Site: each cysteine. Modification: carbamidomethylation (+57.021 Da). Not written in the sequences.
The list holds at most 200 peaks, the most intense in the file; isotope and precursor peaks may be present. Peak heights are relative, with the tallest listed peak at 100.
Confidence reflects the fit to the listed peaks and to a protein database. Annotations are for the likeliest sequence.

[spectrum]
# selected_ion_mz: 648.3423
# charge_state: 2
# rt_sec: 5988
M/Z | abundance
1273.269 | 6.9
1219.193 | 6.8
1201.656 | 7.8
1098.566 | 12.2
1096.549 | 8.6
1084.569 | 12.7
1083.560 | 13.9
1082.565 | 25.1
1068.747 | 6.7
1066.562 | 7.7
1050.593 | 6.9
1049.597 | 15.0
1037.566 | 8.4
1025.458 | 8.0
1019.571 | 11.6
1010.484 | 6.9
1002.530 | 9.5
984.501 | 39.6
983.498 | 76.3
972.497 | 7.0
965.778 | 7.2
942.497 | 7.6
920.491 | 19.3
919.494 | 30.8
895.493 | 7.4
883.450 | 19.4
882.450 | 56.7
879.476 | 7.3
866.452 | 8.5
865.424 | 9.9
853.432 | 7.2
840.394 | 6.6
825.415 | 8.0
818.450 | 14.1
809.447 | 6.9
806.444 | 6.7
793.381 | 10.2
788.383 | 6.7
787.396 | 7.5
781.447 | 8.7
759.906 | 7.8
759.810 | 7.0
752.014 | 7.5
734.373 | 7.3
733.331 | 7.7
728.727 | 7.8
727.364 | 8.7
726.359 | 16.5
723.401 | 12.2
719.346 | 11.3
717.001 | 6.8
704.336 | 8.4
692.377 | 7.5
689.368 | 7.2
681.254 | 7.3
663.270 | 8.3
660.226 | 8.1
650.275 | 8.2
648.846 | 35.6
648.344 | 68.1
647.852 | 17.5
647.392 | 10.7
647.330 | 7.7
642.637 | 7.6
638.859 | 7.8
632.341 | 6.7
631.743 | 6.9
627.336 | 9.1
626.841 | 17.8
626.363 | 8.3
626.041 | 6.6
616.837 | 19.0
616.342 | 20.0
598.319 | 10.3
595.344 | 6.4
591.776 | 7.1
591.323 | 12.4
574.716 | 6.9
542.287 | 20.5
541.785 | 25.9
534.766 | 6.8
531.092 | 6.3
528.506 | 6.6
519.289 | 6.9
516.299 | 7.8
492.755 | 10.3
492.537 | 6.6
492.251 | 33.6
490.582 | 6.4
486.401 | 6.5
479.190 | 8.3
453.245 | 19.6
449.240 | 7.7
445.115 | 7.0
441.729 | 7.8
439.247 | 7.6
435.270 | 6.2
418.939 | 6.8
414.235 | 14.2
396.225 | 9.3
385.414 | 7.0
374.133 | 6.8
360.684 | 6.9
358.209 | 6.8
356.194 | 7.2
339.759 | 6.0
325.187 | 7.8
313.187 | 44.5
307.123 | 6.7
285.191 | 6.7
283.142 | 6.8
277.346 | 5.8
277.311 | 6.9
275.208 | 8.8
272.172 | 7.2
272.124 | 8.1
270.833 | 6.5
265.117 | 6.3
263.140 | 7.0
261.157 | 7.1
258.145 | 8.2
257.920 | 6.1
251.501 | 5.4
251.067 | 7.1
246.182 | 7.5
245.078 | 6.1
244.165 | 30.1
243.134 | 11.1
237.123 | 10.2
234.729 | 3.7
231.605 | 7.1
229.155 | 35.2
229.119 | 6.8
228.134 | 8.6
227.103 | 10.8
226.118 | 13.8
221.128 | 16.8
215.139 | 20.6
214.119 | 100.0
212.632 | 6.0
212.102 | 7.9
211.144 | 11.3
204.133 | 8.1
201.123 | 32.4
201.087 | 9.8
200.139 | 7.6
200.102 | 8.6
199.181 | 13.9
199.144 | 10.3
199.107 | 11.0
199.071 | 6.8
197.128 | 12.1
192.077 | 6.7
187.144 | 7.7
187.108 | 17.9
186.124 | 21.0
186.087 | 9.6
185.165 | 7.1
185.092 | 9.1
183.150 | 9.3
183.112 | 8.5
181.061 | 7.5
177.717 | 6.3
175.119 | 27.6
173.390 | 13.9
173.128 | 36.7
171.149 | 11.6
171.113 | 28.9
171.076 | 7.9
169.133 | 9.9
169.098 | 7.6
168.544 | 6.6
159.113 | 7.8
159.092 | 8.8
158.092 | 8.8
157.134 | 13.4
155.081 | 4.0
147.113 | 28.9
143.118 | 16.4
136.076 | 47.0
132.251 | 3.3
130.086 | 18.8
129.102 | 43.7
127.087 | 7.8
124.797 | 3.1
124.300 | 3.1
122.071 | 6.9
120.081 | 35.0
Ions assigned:
- 147.113: y1
- 726.359: y5
- 882.450: y7
- 441.729: y7²⁺
- 983.498: y8
- 492.251: y8²⁺
- 1082.565: y9
- 541.785: y9²⁺
- 591.323: y10²⁺
- 214.119: b2
- 313.187: b3
- 414.235: b4
- 129.102: y1-H2O
- 130.086: y1-NH3
- 818.450: y7-CH4SO
- 865.424: y7-NH3
- 919.494: y8-CH4SO
- 396.225: b4-H2O
- 453.245: b5-H2O
- 186.124: a2
- 285.191: a3
- 616.342: precursor-CH4SO²⁺
- 648.344: precursor²⁺
- 258.145: internal VTG
- 120.081: F immonium
- 492.755: y8²⁺+i
- 542.287: y9²⁺+i
- 648.846: precursor²⁺+i
- 727.364: y5+i
- 883.450: y7+i
- 920.491: y8-CH4SO+i
- 984.501: y8+i
- 1083.560: y9+i
- 1084.569: y9+2i
First choice: (+43.01)-AVVTGVEM(+15.99)FRK (very likely, 90%)
Calculated monoisotopic mass: 1294.6704 Da
Precursor mass error: -0.2 ppm
Matched intensity: 39%
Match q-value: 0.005
Order not shown by the fragments: G5-V6, E7-R10

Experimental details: Experimental condition: organism: human gut microbiota; material: fecal microbes (stool). Proteins were cut into peptides with trypsin. Spectra were acquired by HCD fragmentation; the instrument was Orbitrap Fusion.